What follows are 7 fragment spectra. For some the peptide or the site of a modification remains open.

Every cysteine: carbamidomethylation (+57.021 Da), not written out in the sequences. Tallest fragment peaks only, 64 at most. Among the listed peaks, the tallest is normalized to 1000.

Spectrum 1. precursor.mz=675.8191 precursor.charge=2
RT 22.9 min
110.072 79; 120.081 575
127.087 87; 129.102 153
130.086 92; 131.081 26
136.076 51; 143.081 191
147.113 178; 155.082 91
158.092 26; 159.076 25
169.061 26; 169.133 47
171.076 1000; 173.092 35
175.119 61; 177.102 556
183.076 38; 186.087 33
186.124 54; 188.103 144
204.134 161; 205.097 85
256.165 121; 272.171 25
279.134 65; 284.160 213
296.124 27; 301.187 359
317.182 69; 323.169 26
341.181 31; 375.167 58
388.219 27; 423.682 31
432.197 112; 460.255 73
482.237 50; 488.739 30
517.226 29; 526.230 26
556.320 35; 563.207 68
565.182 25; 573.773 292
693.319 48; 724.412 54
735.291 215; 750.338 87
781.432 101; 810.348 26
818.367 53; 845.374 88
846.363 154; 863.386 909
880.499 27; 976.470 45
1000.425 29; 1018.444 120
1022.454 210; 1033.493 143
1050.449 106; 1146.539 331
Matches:
- KMDIMMAEPER [75%]
Precursor neutral mass: 1349.624 Da
Labelled peaks: 863.39: y7; 846.36: y7-NH3; 432.20: y7^2; 845.37: y7-H2O; 750.34: b6; 175.12: y1; 976.47: y8; 423.68: y7-NH3^2; 488.74: y8^2; 158.09: y1-NH3

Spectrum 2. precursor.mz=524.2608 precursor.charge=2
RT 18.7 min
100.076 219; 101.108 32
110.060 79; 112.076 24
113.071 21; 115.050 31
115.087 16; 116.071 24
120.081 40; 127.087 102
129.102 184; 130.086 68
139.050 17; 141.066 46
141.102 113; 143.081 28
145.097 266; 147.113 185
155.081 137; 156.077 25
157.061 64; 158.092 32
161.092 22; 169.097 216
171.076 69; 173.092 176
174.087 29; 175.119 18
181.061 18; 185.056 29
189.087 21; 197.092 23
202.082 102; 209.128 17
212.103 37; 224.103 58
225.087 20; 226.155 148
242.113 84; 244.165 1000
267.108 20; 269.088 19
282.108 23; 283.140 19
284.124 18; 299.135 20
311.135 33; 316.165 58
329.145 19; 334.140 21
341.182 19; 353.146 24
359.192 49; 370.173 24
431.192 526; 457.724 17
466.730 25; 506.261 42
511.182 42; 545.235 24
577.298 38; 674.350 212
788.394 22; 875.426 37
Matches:
- ATSNPAFDPK [99%]
Chemical formula: C46H70N12O16 | Calculated monoisotopic mass: 1046.5033 Da | Mass error: +3.6 ppm | Precursor neutral mass: 1046.507 Da
Labelled peaks: 244.17: y2; 431.19: int PAFD; 145.10: a2; 169.10: int PA; 674.35: y6; 147.11: y1; 129.10: y1-H2O; 173.09: b2; 226.16: y2-H2O; 155.08: b2-H2O; 141.10: int PA-CO; 202.08: int SN; 242.11: b3-H2O; 171.08: int TS-H2O; 130.09: y1-NH3; 316.17: int PAF; 359.19: y3; 506.26: y4; 120.08: imm F; 577.30: y5; 875.43: y8; 212.10: int NP; 101.11: imm K; 174.09: int SN-CO; 370.17: int SNPA; 161.09: int TS-CO; 788.39: y7; 334.14: int AFD; 189.09: int TS; 299.14: int SNP; 283.14: int NPA; 341.18: y3-H2O

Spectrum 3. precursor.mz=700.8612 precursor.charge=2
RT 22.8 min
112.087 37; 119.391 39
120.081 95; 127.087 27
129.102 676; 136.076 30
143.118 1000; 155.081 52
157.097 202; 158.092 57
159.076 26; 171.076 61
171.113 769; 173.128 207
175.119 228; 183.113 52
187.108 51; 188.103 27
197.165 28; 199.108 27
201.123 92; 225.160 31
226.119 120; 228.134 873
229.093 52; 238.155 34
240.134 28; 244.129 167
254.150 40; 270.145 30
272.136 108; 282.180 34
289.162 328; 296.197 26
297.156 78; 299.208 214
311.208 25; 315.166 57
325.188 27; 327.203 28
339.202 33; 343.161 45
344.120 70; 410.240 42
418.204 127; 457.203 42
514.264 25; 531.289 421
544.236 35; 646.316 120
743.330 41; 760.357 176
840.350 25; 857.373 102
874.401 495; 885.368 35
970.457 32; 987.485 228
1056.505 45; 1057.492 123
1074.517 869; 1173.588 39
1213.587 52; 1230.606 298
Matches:
- AVGVSLNNDLENR [99%]
Chemical formula: C57H97N19O22 | Calculated monoisotopic mass: 1399.7056 Da | Mass error: +1.6 ppm | Precursor neutral mass: 1399.708 Da
Labelled peaks: 143.12: a2; 228.13: b3; 1074.52: y9; 171.11: b2; 129.10: int VG-CO; 874.40: y7; 531.29: y4; 289.16: y2; 1230.61: y11; 987.49: y8; 175.12: y1; 299.21: a4; 173.13: int SL-CO; 157.10: int VG; 760.36: y6; 244.13: int GVS; 418.20: y3; 1057.49: y9-NH3; 646.32: y5; 226.12: int GVS-H2O; 272.14: y2-NH3; 857.37: y7-NH3; 201.12: int SL; 297.16: int SLN-H2O; 344.12: int NND; 158.09: y1-NH3; 315.17: int SLN; 183.11: int SL-H2O; 229.09: int NN; 1213.59: y11-NH3; 187.11: int VS; 343.16: int NDL; 1056.51: y9-H2O; 457.20: int LNND; 743.33: y6-NH3; 1173.59: y10; 112.09: imm R-NH3; 970.46: y8-NH3; 327.20: b4; 514.26: y4-NH3

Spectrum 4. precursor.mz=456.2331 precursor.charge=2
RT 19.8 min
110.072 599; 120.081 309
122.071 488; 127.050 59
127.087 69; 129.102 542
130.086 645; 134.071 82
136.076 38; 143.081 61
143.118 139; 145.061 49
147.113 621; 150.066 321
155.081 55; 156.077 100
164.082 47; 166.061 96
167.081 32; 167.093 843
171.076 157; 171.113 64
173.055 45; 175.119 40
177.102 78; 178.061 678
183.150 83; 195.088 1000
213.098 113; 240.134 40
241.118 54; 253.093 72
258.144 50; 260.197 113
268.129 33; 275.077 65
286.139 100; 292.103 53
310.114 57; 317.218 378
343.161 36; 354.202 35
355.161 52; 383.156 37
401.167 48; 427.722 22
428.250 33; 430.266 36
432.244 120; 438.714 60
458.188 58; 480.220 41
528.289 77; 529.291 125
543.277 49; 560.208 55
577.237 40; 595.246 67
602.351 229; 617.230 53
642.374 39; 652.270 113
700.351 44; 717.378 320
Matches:
- HGDLNEVK [70%]
Precursor neutral mass: 910.452 Da
Labelled peaks: 195.09: b2; 167.09: a2; 130.09: y1-NH3; 147.11: y1; 110.07: imm H; 129.10: y1-H2O; 717.38: y6; 602.35: y5; 286.14: int GDL; 310.11: b3; 292.10: b3-H2O; 145.06: int GD-CO; 173.06: int GD; 700.35: y6-NH3; 343.16: int DLN

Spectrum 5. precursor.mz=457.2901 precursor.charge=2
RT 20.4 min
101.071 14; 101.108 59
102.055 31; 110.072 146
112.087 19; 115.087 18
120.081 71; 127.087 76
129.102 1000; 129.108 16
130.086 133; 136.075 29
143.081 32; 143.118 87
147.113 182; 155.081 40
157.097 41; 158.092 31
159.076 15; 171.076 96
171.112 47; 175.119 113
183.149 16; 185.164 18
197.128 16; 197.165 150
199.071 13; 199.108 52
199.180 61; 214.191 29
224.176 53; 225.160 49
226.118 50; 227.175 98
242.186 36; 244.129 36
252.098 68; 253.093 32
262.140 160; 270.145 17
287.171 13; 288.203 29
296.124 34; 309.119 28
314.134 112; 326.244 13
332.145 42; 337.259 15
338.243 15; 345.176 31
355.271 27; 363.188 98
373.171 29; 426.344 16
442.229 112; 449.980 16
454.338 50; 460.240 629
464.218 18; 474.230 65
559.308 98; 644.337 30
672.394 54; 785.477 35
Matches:
- KLIVPTDK [99%]
Chemical formula: C42H76N10O12 | Calculated monoisotopic mass: 912.5644 Da | Mass error: +1.3 ppm | Precursor neutral mass: 912.566 Da
Labelled peaks: 129.10: y1-H2O; 460.24: y4; 147.11: y1; 262.14: y2; 130.09: y1-NH3; 442.23: y4-H2O; 314.13: int PTD; 363.19: y3; 559.31: y5; 101.11: a1; 672.39: y6; 224.18: b2-H2O; 454.34: b4; 225.16: b2-NH3; 242.19: b2; 244.13: y2-H2O; 785.48: y7; 296.12: int PTD-H2O; 345.18: y3-H2O; 214.19: a2; 355.27: b3; 426.34: a4; 337.26: b3-H2O; 338.24: b3-NH3; 326.24: int LIV

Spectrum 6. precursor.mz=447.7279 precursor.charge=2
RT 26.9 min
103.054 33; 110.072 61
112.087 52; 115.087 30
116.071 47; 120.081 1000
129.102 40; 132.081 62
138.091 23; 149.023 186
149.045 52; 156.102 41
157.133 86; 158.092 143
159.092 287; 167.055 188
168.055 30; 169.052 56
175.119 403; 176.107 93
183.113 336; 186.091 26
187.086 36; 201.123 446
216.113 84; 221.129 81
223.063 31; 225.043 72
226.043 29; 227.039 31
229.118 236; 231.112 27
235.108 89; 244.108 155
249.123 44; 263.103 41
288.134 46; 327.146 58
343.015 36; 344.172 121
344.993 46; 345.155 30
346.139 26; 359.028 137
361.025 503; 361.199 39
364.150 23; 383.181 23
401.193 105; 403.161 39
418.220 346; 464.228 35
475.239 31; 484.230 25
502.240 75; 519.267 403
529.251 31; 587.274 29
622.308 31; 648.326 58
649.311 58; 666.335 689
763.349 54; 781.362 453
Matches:
- LDFTGWR [99%]
Chemical formula: C42H59N11O11 | Calculated monoisotopic mass: 893.4396 Da | Mass error: +1.9 ppm | Precursor neutral mass: 893.441 Da
Labelled peaks: 120.08: imm F; 666.34: y5; 781.36: y6; 201.12: a2; 519.27: y4; 175.12: y1; 418.22: y3; 159.09: imm W; 229.12: b2; 244.11: int GW; 158.09: y1-NH3; 344.17: y2-NH3; 401.19: y3-NH3; 235.11: int DF-CO; 216.11: int GW-CO; 221.13: int FT-CO; 502.24: y4-NH3; 648.33: y5-H2O; 327.15: int TGW-H2O; 649.31: y5-NH3; 763.35: y6-H2O; 112.09: imm R-NH3; 249.12: int FT; 263.10: int DF; 361.20: y2; 345.16: int TGW; 231.11: int FT-H2O; 346.14: int DFT-H2O; 364.15: int DFT

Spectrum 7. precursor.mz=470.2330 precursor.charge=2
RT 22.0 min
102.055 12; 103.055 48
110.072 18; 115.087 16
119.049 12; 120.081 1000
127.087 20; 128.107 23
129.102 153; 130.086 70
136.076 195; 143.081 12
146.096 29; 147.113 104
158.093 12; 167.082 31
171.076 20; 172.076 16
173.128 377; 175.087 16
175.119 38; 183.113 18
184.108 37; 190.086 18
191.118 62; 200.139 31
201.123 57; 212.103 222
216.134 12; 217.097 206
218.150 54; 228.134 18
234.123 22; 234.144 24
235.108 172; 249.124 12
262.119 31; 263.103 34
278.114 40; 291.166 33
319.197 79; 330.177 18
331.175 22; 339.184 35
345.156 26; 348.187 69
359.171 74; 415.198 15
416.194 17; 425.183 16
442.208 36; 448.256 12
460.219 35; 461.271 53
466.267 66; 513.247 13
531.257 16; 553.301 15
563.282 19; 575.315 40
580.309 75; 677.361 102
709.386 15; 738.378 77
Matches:
- FDPNFTAK [99%]
Chemical formula: C44H62N10O13 | Calculated monoisotopic mass: 938.4498 Da | Mass error: +1.8 ppm | Precursor neutral mass: 938.451 Da
Labelled peaks: 120.08: imm F; 212.10: int PN; 235.11: a2; 129.10: y1-H2O; 147.11: y1; 677.36: y6; 319.20: y3; 580.31: y5; 359.17: int PNF; 130.09: y1-NH3; 466.27: y4; 201.12: y2-NH3; 218.15: y2; 184.11: int PN-CO; 339.18: y6^2; 460.22: int PNFT; 263.10: b2; 200.14: y2-H2O; 262.12: int NF; 234.12: int NF-CO; 563.28: y5-NH3; 330.18: y6-H2O^2; 531.26: int PNFTA; 249.12: int FT; 448.26: y4-H2O

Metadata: Proteins were cut into peptides with trypsin. These spectra were measured on Q Exactive.